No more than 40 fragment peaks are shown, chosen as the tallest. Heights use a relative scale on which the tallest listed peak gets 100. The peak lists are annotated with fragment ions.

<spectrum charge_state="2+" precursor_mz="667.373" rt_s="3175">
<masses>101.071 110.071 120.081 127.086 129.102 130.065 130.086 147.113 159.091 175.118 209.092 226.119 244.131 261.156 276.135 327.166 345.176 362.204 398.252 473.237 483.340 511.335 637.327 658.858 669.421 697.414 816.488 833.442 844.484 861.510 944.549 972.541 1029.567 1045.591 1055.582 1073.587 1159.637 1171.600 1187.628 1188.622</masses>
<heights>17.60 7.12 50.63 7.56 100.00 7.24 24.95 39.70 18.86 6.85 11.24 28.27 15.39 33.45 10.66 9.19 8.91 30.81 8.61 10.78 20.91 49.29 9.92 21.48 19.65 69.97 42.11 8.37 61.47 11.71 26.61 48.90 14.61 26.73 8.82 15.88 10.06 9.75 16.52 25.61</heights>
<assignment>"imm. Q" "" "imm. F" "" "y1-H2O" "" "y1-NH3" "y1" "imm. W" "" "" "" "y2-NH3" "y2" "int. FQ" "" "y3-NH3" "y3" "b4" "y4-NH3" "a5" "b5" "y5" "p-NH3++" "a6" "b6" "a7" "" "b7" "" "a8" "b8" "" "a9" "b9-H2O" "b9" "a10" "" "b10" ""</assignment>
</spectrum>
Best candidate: RLGAIWFQTNK
Posterior probability: 0.99
Modified residues: none; Matched intensity: 85%; Backbone bonds with an ion: 7 of 10; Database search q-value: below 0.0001; Neutral mass: 1332.731 Da; Residues the ladder does not order: R1-A4

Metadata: Species of origin: Dreissena polymorpha. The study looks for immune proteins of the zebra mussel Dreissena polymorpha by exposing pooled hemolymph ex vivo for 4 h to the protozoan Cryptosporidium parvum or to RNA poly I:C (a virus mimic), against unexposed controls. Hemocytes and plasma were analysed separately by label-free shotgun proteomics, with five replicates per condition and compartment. The peptides come from proteins digested with trypsin. MS used: Q Exactive HF.